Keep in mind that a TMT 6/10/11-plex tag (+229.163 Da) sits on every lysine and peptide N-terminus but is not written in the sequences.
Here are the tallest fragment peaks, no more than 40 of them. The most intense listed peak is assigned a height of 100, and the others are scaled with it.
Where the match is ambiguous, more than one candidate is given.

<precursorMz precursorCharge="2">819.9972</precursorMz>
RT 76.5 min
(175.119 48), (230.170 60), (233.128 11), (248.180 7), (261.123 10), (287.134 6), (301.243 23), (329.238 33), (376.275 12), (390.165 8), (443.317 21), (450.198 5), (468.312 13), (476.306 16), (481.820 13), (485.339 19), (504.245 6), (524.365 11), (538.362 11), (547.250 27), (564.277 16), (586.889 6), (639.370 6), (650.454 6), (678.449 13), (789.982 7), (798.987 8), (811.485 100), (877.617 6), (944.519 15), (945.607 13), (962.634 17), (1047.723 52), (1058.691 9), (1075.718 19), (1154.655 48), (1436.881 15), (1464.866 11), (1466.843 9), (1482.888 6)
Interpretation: VRPLPIGIPYER
Chance of being right: 99%
PTMs: only the fixed ones
Calculated monoisotopic mass: 1637.9820 Da
Mass error: -1.3 ppm
Intensity explained: 84%
Cleavages seen: 7 of 11
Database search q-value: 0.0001
Protein: BcDNA.GH08860 (Tps1, Q9Y119)
Position in protein: 272-283
Protein's organism: Drosophila melanogaster
Order not shown by the fragments: P3-L4, P5-G7, Y10-E11
What each peak is: 175.12 is y1, 230.17 is whole tag, 233.13 is PY-CO internal, 261.12 is PY internal, 287.13 is y2-NH3, 301.24 is a1, 329.24 is b1, 390.17 is PYE internal, 450.20 is y3-NH3, 468.31 is b2-NH3, 481.82 is b7^2+, 485.34 is b2, 538.36 is b8^2+, 547.25 is y4-NH3, 564.28 is y4, 586.89 is b9^2+, 678.45 is b4-NH3, 811.49 is prec-NH3^2+, 944.52 is y8, 945.61 is b7-NH3, 962.63 is b7, 1047.72 is a8, 1058.69 is b8-NH3, 1075.72 is b8, 1154.66 is y10, 1436.88 is a11, 1464.87 is b11

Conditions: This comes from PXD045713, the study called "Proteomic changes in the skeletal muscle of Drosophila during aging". Species sampled: Drosophila melanogaster. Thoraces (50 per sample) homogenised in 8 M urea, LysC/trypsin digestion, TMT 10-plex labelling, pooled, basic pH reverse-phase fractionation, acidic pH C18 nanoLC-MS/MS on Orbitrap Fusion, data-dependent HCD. The sample: run type: fraction series; strain: w1118; material: thorax (skeletal muscle), male; mixed conditions: age 1 week and 8 weeks; fraction: 6. Digestion was done with trypsin. Fragmentation by HCD; spectra measured on Orbitrap Fusion.